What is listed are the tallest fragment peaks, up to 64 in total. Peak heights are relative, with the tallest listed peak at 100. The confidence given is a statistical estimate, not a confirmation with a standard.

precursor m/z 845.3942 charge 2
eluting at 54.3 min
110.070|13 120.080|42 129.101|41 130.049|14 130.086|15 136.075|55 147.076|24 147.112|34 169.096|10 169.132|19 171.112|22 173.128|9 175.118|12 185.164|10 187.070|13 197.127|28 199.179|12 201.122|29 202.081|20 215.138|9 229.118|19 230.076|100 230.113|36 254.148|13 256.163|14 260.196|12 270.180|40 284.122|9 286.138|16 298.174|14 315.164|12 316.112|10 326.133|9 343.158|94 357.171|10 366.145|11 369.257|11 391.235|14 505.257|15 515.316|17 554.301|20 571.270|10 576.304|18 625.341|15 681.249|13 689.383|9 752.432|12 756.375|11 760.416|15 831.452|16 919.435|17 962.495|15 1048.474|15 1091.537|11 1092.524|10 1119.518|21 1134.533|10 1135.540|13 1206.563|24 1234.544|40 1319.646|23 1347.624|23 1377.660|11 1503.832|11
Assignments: 129.10 [y1-H2O], 130.09 [y1-NH3], 136.08 [imm. Y], 147.11 [y1], 187.07 [internal DA], 201.12 [internal DL-CO], 202.08 [a2], 229.12 [internal DL], 230.08 [b2], 260.20 [y2], 315.16 [a3], 316.11 [internal DAE], 326.13 [b3-NH3], 343.16 [b3], 366.15 [internal YMA], 391.24 [y3], 554.30 [y4], 571.27 [b5], 625.34 [y5], 756.38 [y6], 919.44 [y7], 1048.47 [y8], 1119.52 [y9], 1234.54 [y10], 1347.62 [y11]
Leading candidate: NDLLDAEYMAYMLK
Match probability: 0.99
Chemical formula: C75H116N16O24S2
Theoretical neutral mass: 1688.7790 Da
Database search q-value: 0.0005
Residues the ladder does not order: N1-D2

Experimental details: Sample conditions: organism: human gut metagenome; material: feces (ex vivo cultured gut microbiota). The enzyme used for digestion was trypsin. Fragmentation: HCD; instrument: Orbitrap Exploris 480.